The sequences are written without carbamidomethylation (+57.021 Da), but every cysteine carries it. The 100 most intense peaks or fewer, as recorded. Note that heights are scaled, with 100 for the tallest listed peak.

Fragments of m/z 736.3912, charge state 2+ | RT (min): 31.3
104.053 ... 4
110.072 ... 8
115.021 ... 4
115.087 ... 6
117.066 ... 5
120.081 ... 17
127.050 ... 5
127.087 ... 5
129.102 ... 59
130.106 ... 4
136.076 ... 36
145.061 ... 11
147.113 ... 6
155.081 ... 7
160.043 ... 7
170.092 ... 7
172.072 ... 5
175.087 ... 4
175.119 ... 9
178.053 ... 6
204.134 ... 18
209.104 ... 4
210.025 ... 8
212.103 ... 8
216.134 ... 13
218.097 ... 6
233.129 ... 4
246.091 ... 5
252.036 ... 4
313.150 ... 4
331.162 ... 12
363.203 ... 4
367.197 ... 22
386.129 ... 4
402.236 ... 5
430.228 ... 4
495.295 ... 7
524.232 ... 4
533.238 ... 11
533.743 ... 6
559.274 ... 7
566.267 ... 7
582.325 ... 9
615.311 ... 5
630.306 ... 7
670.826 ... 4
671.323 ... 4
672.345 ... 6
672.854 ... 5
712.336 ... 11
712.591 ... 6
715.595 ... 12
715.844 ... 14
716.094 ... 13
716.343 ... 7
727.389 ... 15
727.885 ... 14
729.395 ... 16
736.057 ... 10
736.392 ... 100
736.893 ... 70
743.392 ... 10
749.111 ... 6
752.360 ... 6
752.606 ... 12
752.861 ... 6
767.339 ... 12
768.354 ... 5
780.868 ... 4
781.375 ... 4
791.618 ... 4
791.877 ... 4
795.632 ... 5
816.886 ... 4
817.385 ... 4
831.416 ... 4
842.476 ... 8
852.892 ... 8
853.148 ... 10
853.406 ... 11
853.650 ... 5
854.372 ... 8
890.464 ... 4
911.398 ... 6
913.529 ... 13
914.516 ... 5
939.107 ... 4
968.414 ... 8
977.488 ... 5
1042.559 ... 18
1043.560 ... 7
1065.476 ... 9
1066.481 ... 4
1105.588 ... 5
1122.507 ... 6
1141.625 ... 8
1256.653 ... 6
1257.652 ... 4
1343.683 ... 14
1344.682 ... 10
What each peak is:
736.392 → prec^2+
736.893 → prec^2+ isotope
129.102 → y1-18
136.076 → Imm-Y
367.197 → y3
204.134 → y2
1042.559 → y9
120.081 → Imm-F
729.395 → y6
727.389 → prec-18^2+
727.885 → prec-18^2+ isotope
1343.683 → y12
216.134 → b2
331.162 → b3
1344.682 → y12 isotope
743.392 → b7
582.325 → y5
1141.625 → y10
842.476 → y7
1043.560 → y9 isotope
495.295 → y4
630.306 → b6
559.274 → b5
147.113 → y1
1256.653 → y11
672.345 → y12^2+
1105.588 → b10
402.236 → a4
977.488 → b9
1257.652 → y11 isotope
363.203 → int FSK
430.228 → b4
890.464 → b8
130.106 → y1-18 isotope
313.150 → b3-18
Suggested sequence: KSDVEAIFSKYGK, almost certain
Mods: none
Calculated monoisotopic mass: 1470.7718 Da
Mass error: -2.7 ppm
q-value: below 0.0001
Order not shown by the fragments: none

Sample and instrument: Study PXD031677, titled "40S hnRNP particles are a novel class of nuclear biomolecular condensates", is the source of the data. Material from Homo sapiens was analysed. The digestion used trypsin.